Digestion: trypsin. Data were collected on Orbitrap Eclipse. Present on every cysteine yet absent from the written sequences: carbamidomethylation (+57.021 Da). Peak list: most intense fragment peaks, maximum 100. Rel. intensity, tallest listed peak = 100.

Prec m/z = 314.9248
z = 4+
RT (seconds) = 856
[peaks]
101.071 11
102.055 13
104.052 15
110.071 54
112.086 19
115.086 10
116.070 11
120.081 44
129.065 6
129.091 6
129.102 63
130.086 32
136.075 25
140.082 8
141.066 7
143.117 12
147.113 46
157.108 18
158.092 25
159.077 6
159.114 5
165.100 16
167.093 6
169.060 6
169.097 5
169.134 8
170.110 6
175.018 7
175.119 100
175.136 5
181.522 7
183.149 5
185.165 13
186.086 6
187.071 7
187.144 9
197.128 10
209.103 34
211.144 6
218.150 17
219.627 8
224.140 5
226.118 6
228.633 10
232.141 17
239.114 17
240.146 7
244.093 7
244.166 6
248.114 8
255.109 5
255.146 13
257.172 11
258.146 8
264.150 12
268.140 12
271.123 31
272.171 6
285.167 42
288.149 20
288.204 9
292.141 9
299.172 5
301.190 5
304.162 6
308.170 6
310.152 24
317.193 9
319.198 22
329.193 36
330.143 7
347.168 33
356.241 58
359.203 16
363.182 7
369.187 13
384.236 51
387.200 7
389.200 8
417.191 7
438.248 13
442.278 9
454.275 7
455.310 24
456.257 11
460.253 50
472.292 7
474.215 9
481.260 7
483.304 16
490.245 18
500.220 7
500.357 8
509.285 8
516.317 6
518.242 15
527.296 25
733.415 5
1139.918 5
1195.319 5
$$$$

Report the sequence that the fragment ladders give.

Precursor: m/z 314.9248; charge: 4+; neutral mass: 1255.670 Da.

Stepping through the y ions from the C-terminus, beginning from water plus a proton (19.018):
y1 147.113: +128.095 = K
y2 218.150: +71.037 = A
y3 319.198: +101.048 = T
y4 456.257: +137.059 = H
y5 527.296: +71.039 = A
Mass difference, last y ion to MH+: 729.38 = a gap, not read here

Series: b; read from: N-terminus; start: a proton (1.007):
b2 288.149: +287.142 = a gap consistent with M + R, or T + W
b3 417.191: +129.042 = E
b4 518.242: +101.051 = T

The complement of y 527.296 lies 212.15 from b 518.242: a gap consistent with L/I + V

Result: [gap 287.142]ET[gap 212.15]AHTAK, incomplete where a mass is shown.

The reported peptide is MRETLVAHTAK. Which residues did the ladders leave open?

287.142 Da is MR, whose residues add up to 287.142.
212.15 Da is LV, whose residues add up to 212.152.
The peptide's calculated mass is 1255.671 Da.

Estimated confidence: 0.99
Assigned peaks: Imm-E (102.055); Imm-M (104.052); Imm-H (110.071); Imm-R-NH3 (112.086); y1-H2O (129.102); y1-NH3 (130.086); y1 (147.113); b3++ (209.103); y2 (218.150); y4-H2O++ (219.627); y4++ (228.633); y5-H2O++ (255.146); y5++ (264.150); b2-NH3 (271.123); b2 (288.149); internal-AHT-H2O (292.141); y3-H2O (301.190); internal-VAH (308.170); internal-AHT (310.152); y3 (319.198); internal-RET-H2O (369.187); internal-RET (387.200); a3 (389.200); b3 (417.191); y4-H2O (438.248); y4 (456.257); a4 (490.245); y5-H2O (509.285); b4 (518.242); y5 (527.296)